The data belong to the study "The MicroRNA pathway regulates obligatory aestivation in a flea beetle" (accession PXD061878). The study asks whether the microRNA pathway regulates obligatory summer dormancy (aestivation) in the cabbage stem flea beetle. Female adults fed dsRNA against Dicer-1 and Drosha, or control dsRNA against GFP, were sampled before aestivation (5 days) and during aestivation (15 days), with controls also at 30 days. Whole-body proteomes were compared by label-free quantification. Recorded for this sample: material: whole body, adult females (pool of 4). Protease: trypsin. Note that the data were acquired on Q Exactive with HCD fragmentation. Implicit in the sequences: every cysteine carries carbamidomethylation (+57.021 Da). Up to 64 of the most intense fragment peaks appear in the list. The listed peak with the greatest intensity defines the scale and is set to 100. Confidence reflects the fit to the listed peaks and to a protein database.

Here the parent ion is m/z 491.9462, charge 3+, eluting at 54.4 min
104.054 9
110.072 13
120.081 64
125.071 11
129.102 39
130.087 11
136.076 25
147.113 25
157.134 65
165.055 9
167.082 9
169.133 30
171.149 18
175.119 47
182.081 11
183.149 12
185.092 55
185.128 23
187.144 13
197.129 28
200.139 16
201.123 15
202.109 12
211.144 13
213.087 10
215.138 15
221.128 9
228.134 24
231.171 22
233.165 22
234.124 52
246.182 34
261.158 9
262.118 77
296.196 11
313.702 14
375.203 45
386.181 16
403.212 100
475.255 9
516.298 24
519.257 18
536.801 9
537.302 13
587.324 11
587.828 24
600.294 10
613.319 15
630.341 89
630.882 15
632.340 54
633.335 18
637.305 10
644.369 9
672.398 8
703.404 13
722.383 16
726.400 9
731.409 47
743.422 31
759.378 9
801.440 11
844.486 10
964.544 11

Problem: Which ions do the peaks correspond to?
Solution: 175.119 is y1 +R | 403.212 is y3 +PM | 202.109 is y3^2+ | 516.298 is y4 +L | 630.341 is y5 +N | 743.422 is y6 +I | 519.257 is b4 | 632.340 is b5 +L | 731.409 is b6 +V | 844.486 is b7 +I | 386.181 is y3-NH3 | 613.319 is y5-NH3 | 726.400 is y6-NH3 | 120.081 is b2-H2O^2+ | 475.255 is FDLV internal | 104.054 is M immonium

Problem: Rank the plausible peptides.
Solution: {"KQFDLVINLPMR": 0.99}

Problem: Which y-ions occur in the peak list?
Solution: y1, y3, y4, y5 and y6.

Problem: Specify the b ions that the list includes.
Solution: b4, b5, b6 and b7.

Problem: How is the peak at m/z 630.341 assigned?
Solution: m/z 630.341 = y5; the last 5 residues (NLPMR), charge 1+.